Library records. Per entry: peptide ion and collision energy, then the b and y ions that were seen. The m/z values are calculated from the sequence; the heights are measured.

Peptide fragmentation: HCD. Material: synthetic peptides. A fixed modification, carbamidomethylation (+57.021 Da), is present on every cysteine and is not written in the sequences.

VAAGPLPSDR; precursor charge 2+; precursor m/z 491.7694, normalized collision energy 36
```
171.113 : 48 b2
175.119 : 24 y1
242.150 : 6 b3
290.146 : 2 y2
299.171 : 2 b4
342.687 : 7 y6(2+)
371.198 : 3 y7(2+)
377.178 : 3 y3
474.231 : 100 y4
587.315 : 11 y5
684.367 : 40 y6
741.389 : 45 y7
812.426 : 59 y8
883.463 : 20 y9
```

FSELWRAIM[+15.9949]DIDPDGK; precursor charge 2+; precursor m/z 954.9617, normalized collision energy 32
```
147.113 : 11 y1
204.134 : 41 y2
235.108 : 4 b2
319.161 : 17 y3
364.150 : 5 b3
416.214 : 100 y4
477.234 : 3 b4
531.241 : 11 y5
644.325 : 9 y6
819.415 : 4 b6
890.452 : 3 b7
1003.536 : 5 b8
1265.598 : 14 b10
1378.682 : 4 b11
1493.709 : 30 b12
1705.789 : 4 b14
```

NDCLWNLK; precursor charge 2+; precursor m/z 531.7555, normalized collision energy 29
```
147.113 : 25 y1
230.077 : 46 b2
260.197 : 24 y2
374.240 : 48 y3
390.108 : 37 b3
417.221 : 10 y6(2+)
474.734 : 2 y7(2+)
503.192 : 8 b4
560.319 : 100 y4
673.403 : 68 y5
689.271 : 5 b5
803.314 : 2 b6
833.434 : 80 y6
948.461 : 26 y7
```

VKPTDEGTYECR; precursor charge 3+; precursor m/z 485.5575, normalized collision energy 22
```
175.119 : 3 y1
228.171 : 51 b2
232.600 : 2 y3(2+)
271.153 : 2 b5(2+)
314.131 : 63 y4(2+)
335.150 : 22 y2
335.674 : 8 b6(2+)
364.185 : 6 b7(2+)
364.655 : 21 y5(2+)
393.166 : 9 y6(2+)
414.709 : 15 b8(2+)
457.687 : 2 y7(2+)
464.192 : 74 y3
496.240 : 3 b9(2+)
541.298 : 7 b5
560.761 : 3 b10(2+)
614.251 : 83 y10(2+)
627.255 : 100 y4
670.341 : 8 b6
678.298 : 12 y11(2+)
727.362 : 22 b7
785.325 : 15 y6
828.410 : 26 b8
914.367 : 2 y7
991.473 : 3 b9
```

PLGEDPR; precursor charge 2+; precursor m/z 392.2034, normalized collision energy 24
```
175.119 : 4 y1
211.144 : 14 b2
268.166 : 2 b3
272.172 : 100 y2
387.199 : 1 y3
397.208 : 3 b4
512.235 : 44 b5
573.263 : 17 y5
686.347 : 10 y6
```

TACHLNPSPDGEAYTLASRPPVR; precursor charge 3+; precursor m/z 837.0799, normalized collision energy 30
```
175.119 : 6 y1
468.293 : 2 y4
470.182 : 12 b4
583.266 : 19 b5
615.851 : 3 y11(2+)
697.309 : 24 b6
708.883 : 23 y13(2+)
794.361 : 2 b7
814.923 : 11 y15(2+)
858.439 : 3 y16(2+)
906.966 : 100 y17(2+)
963.987 : 63 y18(2+)
1020.529 : 31 y19(2+)
1089.059 : 8 y20(2+)
1168.060 : 2 b22(2+)
```